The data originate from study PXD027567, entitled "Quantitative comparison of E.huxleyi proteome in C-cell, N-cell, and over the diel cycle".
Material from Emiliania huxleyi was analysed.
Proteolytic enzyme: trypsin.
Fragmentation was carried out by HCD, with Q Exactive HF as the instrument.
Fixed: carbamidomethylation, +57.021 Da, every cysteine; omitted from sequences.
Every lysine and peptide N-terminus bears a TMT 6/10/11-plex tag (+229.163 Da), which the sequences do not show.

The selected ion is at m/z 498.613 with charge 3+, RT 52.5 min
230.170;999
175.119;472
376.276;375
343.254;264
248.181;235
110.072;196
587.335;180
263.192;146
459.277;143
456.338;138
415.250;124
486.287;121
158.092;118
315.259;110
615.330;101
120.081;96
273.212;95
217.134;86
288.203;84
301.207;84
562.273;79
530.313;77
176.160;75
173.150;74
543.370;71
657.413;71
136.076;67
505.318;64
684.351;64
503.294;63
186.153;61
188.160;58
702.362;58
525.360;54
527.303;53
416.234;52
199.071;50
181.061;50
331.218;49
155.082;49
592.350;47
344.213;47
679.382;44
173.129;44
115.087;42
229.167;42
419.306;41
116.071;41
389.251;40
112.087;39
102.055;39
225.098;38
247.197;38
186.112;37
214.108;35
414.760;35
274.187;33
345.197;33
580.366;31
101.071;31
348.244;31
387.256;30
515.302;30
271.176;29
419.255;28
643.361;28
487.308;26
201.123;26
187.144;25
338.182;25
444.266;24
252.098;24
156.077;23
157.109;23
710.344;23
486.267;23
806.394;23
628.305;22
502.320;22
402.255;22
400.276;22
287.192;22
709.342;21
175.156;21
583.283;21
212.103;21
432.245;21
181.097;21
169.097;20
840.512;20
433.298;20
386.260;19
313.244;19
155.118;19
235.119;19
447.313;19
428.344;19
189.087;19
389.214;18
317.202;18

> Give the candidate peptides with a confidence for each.
1. NAAESLSSEK	99%

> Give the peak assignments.
* 102.06 = immonium E
* 230.17 = tag ion
* 344.21 = b1
* 376.28 = y1
* 387.26 = a2
* 415.25 = b2
* 486.29 = b3
* 487.31 = y2-H2O
* 505.32 = y2
* 587.34 = a4
* 592.35 = y3
* 615.33 = b4
* 679.38 = y4
* 684.35 = b5-H2O
* 702.36 = b5

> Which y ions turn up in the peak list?
y1, y2, y3 and y4.

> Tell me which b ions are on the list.
b1, b2, b3, b4 and b5.